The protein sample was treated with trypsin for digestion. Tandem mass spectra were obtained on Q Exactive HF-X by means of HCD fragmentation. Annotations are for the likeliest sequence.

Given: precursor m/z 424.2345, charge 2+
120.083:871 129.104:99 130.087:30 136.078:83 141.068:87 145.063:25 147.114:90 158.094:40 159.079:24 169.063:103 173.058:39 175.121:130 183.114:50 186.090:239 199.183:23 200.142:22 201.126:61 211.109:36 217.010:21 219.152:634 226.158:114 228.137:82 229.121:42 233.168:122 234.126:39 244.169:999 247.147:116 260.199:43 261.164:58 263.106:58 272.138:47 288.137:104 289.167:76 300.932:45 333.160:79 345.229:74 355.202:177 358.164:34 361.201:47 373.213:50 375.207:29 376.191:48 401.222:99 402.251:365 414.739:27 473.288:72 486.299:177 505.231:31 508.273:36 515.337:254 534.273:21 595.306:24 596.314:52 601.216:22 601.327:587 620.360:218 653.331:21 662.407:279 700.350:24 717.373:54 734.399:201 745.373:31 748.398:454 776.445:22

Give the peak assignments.
244.17 -> y2, 120.08 -> Imm-F, 219.15 -> a2, 601.33 -> y5, 748.40 -> y6, 486.30 -> y4, 355.20 -> y3-H2O, 247.15 -> b2, 226.16 -> y2-H2O, 129.10 -> y1-H2O, 147.11 -> y1, 201.13 -> internal DI-CO, 263.11 -> internal FD, 373.21 -> y3, 376.19 -> internal FDI, 229.12 -> internal DI, 358.16 -> internal DIE, 130.09 -> y1-NH3

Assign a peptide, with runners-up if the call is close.
#1 VFDIEPK [strong]